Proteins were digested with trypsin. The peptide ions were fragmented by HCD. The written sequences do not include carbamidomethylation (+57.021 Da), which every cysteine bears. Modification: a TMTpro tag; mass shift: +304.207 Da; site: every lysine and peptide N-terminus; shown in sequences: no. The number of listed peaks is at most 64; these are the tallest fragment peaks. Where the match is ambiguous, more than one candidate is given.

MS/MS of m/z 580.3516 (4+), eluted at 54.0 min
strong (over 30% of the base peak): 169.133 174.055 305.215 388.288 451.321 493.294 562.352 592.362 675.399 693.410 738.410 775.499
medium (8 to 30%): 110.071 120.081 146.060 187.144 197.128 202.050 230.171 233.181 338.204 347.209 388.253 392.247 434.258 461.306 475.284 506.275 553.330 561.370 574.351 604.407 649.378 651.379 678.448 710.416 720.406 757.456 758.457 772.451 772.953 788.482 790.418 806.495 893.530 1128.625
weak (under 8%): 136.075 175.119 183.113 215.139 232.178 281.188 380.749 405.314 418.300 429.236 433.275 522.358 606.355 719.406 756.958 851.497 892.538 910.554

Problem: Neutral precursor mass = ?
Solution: Result 2317.377 Da; calc: (m/z − 1.00728) × 4.

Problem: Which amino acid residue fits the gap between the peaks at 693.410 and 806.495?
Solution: Observed difference: 113.085. Matching residue: leucine or isoleucine (L/I). Residue mass: 113.084.

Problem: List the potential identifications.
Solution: STVTLSW(+31.99)KPVQK (fairly confident, 90%)

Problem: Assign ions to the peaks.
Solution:
- int(PV-CO), 169.133
- int(TL-CO), 187.144
- int(PV), 197.128
- int(TL), 215.139
- intact tag, 305.215
- y4 2+, 388.253
- b1, 392.247
- y1, 451.321
- b2-H2O, 475.284
- b2, 493.294
- y2-H2O, 561.370
- y2-NH3, 562.352
- b3-H2O, 574.351
- b3, 592.362
- y5 2+, 604.407
- int(W(+31.99)K), 651.379
- b4-H2O, 675.399
- y3, 678.448
- b4, 693.410
- int(SW(+31.99)K), 738.410
- y7 2+, 756.958
- y7 2+ isotope, 757.456
- b8 2+, 772.451
- b8 2+ isotope, 772.953
- y4, 775.499
- b5-H2O, 788.482
- b5, 806.495
- int(LSW(+31.99)K), 851.497
- b6, 893.530

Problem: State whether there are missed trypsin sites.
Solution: No missed cleavages.

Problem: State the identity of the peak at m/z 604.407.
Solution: m/z 604.407 is identified as y5 2+, representing the last 5 residues (KPVQK), charge 2+.

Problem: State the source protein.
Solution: Apoptosis inhibitor 5 (API5, Q9BZZ5), residues 437 to 448.

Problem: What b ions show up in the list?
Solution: b1, b2, b3, b4, b5, b6 and b8.